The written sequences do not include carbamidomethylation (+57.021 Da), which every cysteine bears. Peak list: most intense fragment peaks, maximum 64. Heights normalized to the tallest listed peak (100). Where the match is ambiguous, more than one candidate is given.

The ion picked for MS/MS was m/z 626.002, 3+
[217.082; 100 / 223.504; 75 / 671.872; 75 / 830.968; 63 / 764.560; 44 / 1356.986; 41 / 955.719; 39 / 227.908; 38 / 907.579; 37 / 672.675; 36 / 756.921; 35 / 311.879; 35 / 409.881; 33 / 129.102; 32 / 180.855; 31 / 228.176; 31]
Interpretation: TDFGLIQQELDRVVSR
Confidence: 0.60
Observed mass: 1874.984 Da
Peak labels:
mz,ion
217.082,b2
671.872,y11^2
756.921,y13^2

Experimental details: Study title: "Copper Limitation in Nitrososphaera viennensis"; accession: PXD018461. The sample material stems from Nitrososphaera viennensis EN76. Digestion enzyme: trypsin. Acquisition was done on Q Exactive Plus. The peak lists were processed by MaxQuant, which moves fragments of known charge to their 1+ m/z.